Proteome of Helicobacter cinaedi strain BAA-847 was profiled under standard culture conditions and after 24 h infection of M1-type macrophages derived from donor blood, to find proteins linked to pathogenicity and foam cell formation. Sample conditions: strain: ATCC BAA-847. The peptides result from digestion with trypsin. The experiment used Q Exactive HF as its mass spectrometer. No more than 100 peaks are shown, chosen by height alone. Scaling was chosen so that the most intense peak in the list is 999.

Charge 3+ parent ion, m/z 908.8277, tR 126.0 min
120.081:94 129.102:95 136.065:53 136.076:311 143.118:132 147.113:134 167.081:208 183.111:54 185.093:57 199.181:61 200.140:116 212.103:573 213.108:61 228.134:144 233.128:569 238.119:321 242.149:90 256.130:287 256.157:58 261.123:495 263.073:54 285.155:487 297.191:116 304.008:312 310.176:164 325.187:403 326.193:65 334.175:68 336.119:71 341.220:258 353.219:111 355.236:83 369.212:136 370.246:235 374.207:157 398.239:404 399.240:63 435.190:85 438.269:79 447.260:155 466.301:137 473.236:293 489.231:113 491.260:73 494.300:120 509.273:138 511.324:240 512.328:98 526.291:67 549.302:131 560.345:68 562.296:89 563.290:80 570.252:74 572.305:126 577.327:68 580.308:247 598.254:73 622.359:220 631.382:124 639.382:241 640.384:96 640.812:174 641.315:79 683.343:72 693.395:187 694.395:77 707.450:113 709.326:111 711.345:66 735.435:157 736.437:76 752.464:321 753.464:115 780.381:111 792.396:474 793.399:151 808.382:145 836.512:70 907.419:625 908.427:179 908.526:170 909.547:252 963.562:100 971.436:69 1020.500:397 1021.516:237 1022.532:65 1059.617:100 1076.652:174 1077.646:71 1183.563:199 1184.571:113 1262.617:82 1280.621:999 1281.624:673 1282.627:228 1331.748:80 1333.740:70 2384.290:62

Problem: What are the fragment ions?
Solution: 1280.621 -> y10, 1281.624 -> y10 13C, 212.103 -> int. PN, 233.128 -> int. PY-28, 261.123 -> int. PY, 285.155 -> b3, 792.396 -> y6, 398.239 -> b4, 325.187 -> int. IPN, 1020.500 -> y8, 238.119 -> int. PSA-18, 752.464 -> b7, 136.076 -> imm Y, 473.236 -> y3, 256.130 -> int. PSA, 341.220 -> int. LNI, 580.308 -> int. PNIPSA, 639.382 -> b6, 511.324 -> b5, 370.246 -> a4, 1282.627 -> y10 13C2, 622.359 -> b6-17, 167.081 -> int. PS-18, 1183.563 -> y9, 1076.652 -> b10, 640.812 -> y10^2+, 310.176 -> y2, 374.207 -> int. IPY, 735.435 -> b7-17, 793.399 -> y6 13C, 228.134 -> int. LN, 509.273 -> int. PNIPS, 369.212 -> int. IPSA, 147.113 -> y1, 143.118 -> a2, 572.305 -> y4, 494.300 -> b5-17, 200.140 -> int. LN-28, 753.464 -> b7 13C, 1184.571 -> y9 13C, 489.231 -> int. PYLN[Deamidated], 1059.617 -> b10-17, 963.562 -> b9, 512.328 -> b5 13C, 640.384 -> b6 13C, 129.102 -> y1-18, 242.149 -> int. IQ, 435.190 -> int. N[Deamidated]GYV, 355.236 -> int. IIQ, 641.315 -> y10^2+ 13C, 438.269 -> int. IPNI, 736.437 -> b7-17 13C, 336.119 -> int. N[Deamidated]GY, 1077.646 -> b10 13C, 326.193 -> int. IPN 13C, 399.240 -> b4 13C, 213.108 -> int. PN 13C, 185.093 -> int. PS

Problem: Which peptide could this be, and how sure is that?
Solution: {"GLNIIQIPNIPSAIPYLN[Deamidated]GYVYYK": 0.98}

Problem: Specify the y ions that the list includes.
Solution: y1, y2, y3, y4, y6, y8, y9 and y10.

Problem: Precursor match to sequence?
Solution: Compared with the calculated m/z (908.8264), the error amounts to +1.4 ppm.